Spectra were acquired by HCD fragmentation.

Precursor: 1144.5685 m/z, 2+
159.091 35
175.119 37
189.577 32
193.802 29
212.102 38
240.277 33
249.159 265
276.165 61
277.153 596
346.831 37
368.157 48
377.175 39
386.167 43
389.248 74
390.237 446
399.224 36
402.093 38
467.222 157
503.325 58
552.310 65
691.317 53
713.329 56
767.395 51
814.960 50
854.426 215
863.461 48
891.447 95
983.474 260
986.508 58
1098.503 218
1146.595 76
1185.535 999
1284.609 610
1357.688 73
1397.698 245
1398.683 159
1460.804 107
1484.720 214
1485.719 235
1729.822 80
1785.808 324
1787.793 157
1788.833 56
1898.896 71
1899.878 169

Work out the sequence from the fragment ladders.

The precursor has m/z 1144.5685 and charge 2+, which gives a neutral mass of 2287.122 Da.

y ions: C-terminus first, starting mass water plus a proton (19.018):
y1 175.119: +156.101 = R
y2 276.165: +101.046 = T
y3 389.248: +113.083 = L/I
y4 552.310: +163.062 = Y
y6 767.395: +215.085 = a mass that would fit N + T, or Q + S
y7 854.426: +87.031 = S
y8 983.474: +129.048 = E
y9 1098.503: +115.029 = D
y10 1185.535: +87.032 = S
y11 1284.609: +99.074 = V
y12 1397.698: +113.089 = L/I
y13 1484.720: +87.022 = S
y(n) 1785.808: +301.088 = a mass that would fit D + W
y(n) 1898.896: +113.088 = L/I
Between the last y ion and the whole peptide (MH+): 389.23 = an unread stretch

b series, N-terminal residue first, counted from a proton (1.007):
b2 277.153: +276.146 = a mass that would fit L/I + Y
b3 390.237: +113.084 = L/I
b4 503.325: +113.088 = L/I
b(n) 891.447: +388.122 = an unread stretch
b(n) 1899.878: +1008.431 = an unread stretch
Interval from the last b ion to the full peptide (MH+ less H2O): 370.24 = an unread stretch

Sequence with mass gaps: <276.146>LL<301.088>SLVSDES<215.085>YLTR. I and L are not distinguished.

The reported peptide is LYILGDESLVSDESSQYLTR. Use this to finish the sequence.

276.146 Da is LY, whose residues add up to 276.147.
301.088 Da is GDE, whose residues add up to 301.091.
215.085 Da is SQ, whose residues add up to 215.091.
Its calculated mass is 2287.122 Da, and the precursor gives 2287.122.

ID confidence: 0.99
Fragment assignments: 175.119 y1, 249.159 a2, 276.165 y2, 277.153 b2, 389.248 y3, 390.237 b3, 399.224 int(ILGD), 503.325 b4, 552.310 y4, 767.395 y6, 854.426 y7, 891.447 b8, 983.474 y8, 986.508 b9-18, 1098.503 y9, 1185.535 y10, 1284.609 y11, 1397.698 y12, 1484.720 y13, 1485.719 y13 M+1, 1785.808 y16, 1898.896 y17, 1899.878 b17